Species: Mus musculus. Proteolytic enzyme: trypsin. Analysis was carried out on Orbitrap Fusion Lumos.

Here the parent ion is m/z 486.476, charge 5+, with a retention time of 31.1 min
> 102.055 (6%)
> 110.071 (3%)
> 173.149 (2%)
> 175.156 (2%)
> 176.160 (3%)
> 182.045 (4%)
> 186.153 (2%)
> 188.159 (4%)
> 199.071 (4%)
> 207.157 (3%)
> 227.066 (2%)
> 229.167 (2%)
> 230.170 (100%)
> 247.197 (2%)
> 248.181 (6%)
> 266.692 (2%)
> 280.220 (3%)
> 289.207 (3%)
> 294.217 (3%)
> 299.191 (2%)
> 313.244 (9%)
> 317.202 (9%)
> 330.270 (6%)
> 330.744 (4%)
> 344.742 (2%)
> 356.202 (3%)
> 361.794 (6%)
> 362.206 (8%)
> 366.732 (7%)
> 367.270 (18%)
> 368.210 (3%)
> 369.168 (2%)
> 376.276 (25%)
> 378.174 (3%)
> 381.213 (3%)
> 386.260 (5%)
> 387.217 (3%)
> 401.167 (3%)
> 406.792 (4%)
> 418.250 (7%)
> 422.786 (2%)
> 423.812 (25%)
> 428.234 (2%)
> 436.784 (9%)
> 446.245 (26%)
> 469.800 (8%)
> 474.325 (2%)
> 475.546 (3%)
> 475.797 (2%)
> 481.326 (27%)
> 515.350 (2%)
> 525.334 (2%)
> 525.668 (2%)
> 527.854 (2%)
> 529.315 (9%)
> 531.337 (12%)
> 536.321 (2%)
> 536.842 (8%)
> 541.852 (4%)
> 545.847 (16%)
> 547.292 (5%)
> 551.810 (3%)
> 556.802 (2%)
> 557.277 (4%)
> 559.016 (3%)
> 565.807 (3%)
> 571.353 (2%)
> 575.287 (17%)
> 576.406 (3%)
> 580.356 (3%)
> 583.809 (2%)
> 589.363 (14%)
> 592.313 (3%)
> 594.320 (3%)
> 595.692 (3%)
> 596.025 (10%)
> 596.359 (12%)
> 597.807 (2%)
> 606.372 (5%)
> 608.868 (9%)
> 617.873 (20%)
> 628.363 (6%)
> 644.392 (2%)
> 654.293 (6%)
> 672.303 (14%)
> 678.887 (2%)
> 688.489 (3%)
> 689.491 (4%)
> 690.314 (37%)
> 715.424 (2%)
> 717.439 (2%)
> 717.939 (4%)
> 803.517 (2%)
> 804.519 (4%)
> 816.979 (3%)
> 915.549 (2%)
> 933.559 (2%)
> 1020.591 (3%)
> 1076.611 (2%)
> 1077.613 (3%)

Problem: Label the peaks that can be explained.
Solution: 230.170 is intact tag | 690.314 is b4 | 481.326 is y4 2+ | 446.245 is b2 | 376.276 is y1 | 423.812 is y3 2+ | 617.873 is y7 2+ | 367.270 is y2 2+ | 575.287 is b3 | 545.847 is y5 2+ | 672.303 is b4-H2O | 589.363 is y6 2+ | 531.337 is y8 3+ | 608.868 is y7-H2O 2+ | 317.202 is b1 | 536.842 is y5-H2O 2+ | 418.250 is a2 | 102.055 is immonium E | 547.292 is a3 | 557.277 is b3-H2O | 289.207 is a1 | 428.234 is b2-H2O | 597.807 is b6 2+

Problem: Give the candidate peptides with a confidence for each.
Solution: (tmt)-SEEDM(ox)K(tmt)GSEDLK(tmt)K(tmt) - very strong, 99%

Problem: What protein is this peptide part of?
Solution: Myoglobin (Mb, P04247), residues 52 to 64.

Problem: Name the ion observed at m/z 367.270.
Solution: The peak at m/z 367.270 is assigned to y2 2+, which represents the last 2 residues (KK), charge 2+.